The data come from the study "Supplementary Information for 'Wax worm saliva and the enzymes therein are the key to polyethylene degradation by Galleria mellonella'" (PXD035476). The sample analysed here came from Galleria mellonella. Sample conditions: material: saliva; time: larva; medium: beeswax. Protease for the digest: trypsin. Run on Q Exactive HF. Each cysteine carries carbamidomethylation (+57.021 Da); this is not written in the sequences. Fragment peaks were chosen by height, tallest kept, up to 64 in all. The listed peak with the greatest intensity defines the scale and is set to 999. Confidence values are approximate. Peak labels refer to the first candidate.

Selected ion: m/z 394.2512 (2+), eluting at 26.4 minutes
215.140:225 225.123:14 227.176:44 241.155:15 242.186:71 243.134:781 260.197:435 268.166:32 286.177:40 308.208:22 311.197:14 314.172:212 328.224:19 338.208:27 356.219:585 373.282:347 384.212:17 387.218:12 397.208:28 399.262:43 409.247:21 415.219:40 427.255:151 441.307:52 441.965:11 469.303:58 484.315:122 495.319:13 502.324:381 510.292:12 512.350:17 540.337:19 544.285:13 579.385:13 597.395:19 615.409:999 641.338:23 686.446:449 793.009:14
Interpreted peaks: LE-CO internal 215.140; LE-H2O internal 225.123; LL internal 227.176; y(2)-H2O 242.186; LE internal 243.134; y(2) 260.197; b(3)-H2O 268.166; b(3) 286.177; y(5)++ 308.208; ALE internal 314.172; LEL-H2O internal 338.208; LEL internal 356.219; y(3) 373.282; b(4)-H2O 397.208; b(4) 415.219; ALEL internal 427.255; LELL internal 469.303; y(4)-H2O 484.315; y(4) 502.324; b(5)-H2O 510.292; y(5)-H2O 597.395; y(5) 615.409; y(6) 686.446
First choice: TALELLK
Reliability: near certain
Formula: C36H66N8O11; Precursor mass error: +3.5 ppm; Share of listed intensity explained: 94%; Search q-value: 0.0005; Organism: Galleria mellonella; Observed mass: 786.488 Da; Stretches of unproven order: L6-K7